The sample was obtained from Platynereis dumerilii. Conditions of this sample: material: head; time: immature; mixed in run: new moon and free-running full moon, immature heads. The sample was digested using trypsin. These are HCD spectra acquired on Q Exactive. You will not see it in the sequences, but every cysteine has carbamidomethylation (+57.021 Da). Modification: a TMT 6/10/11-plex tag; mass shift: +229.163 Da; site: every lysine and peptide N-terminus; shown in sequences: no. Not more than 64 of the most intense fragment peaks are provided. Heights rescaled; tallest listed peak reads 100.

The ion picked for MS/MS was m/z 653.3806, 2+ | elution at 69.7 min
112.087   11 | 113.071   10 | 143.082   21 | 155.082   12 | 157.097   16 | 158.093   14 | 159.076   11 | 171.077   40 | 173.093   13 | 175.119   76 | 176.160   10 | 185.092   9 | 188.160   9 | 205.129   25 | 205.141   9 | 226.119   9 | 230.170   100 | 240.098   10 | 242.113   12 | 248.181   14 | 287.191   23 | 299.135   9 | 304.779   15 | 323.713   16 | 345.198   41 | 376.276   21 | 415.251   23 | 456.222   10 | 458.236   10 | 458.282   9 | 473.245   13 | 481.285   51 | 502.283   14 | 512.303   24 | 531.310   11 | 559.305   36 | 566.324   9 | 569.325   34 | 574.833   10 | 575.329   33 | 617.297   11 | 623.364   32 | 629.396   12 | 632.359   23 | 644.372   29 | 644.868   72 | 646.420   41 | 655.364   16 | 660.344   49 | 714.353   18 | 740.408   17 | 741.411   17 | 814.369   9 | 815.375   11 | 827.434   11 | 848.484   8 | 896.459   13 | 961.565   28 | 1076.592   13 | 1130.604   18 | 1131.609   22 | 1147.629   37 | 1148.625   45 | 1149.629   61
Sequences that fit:
* DISDNKR: 0.60
* anything else: 0.40
Measured neutral mass: 1304.747 Da
Ions assigned: 230.170 (cleaved tag), 175.119 (y1), 644.868 (parent-17^2), 481.285 (y6^2), 660.344 (b4), 345.198 (b1), 646.420 (y3), 644.372 (parent-18^2), 961.565 (y6), 158.093 (y1-17), 629.396 (y3-17), 112.087 (immonium R-17), 458.282 (b2), 566.324 (b6^2), 848.484 (y5)